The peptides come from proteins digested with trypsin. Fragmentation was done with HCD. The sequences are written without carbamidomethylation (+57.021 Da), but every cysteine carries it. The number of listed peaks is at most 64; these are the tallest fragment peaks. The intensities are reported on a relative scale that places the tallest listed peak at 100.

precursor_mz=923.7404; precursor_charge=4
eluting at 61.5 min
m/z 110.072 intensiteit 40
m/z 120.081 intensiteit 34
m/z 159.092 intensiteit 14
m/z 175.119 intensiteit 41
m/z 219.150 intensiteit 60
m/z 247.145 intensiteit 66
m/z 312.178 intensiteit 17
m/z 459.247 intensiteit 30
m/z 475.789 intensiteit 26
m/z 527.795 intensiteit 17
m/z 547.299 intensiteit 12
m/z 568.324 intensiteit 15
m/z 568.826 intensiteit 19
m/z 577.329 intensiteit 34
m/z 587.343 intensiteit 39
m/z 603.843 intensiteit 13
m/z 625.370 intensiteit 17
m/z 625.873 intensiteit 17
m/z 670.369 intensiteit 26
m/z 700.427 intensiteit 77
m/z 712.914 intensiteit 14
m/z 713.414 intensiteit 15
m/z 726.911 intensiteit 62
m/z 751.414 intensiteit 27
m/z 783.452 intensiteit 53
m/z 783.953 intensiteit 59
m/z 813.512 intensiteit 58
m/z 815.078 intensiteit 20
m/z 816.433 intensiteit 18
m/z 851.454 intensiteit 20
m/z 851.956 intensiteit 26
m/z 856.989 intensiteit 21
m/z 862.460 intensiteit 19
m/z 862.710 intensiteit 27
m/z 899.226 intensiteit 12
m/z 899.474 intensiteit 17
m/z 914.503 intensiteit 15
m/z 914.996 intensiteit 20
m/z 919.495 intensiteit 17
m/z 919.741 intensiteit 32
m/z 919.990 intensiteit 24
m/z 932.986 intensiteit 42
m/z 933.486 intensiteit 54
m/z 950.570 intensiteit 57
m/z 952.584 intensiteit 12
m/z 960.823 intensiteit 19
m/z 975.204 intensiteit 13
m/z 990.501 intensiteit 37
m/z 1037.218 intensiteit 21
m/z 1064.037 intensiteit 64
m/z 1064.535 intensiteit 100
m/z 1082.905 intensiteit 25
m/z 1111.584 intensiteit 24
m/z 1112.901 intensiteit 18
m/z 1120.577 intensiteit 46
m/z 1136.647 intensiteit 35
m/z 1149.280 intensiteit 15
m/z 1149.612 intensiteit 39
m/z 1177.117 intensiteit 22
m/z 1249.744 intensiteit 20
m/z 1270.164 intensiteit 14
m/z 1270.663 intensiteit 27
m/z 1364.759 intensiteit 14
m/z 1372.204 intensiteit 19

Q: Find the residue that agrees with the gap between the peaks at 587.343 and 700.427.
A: The gap comes to 113.084. The residue that fits is leucine or isoleucine (L/I), residue mass 113.084.

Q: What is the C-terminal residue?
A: Residue: arginine (R).

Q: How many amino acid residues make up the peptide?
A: It has 29 residues.

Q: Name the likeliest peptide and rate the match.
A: {"VFLSHADRKVWLLFDYAEHDLWHIIKFHR": "confident, 99%"}

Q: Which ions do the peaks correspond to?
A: 175.119 = y1 | 312.178 = y2 | 459.247 = y3 | 587.343 = y4 | 700.427 = y5 | 813.512 = y6 | 950.570 = y7 | 475.789 = y7(2+) | 1136.647 = y8 | 568.826 = y8(2+) | 1249.744 = y9 | 625.370 = y9(2+) | 1364.759 = y10 | 751.414 = y11(2+) | 851.454 = y13(2+) | 932.986 = y14(2+) | 990.501 = y15(2+) | 1064.037 = y16(2+) | 1120.577 = y17(2+) | 1177.117 = y18(2+) | 1270.164 = y19(2+) | 1111.584 = y26(3+) | 1149.280 = y27(3+) | 247.145 = b2 | 527.795 = b9(2+) | 577.329 = b10(2+) | 670.369 = b11(2+) | 726.911 = b12(2+) | 783.452 = b13(2+) | 856.989 = b14(2+) | 914.503 = b15(2+) | 815.078 = b20(3+) | 568.324 = b10-H2O(2+) | 219.150 = a2 | 919.495 = parent-NH3(4+) | 110.072 = imm H | 120.081 = imm F | 159.092 = imm W | 625.873 = y9(2+) 13C | 783.953 = b13(2+) 13C | 851.956 = y13(2+) 13C | 919.741 = parent-NH3(4+) 13C | 919.990 = parent-NH3(4+) 13C2 | 933.486 = y14(2+) 13C | 1064.535 = y16(2+) 13C | 1149.612 = y27(3+) 13C | 1270.663 = y19(2+) 13C

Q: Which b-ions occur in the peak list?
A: b2, b9, b10, b11, b12, b13, b14, b15 and b20.

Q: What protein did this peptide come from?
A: Cyclin-dependent kinase 8 (CDK8, P49336), residues 84 to 112.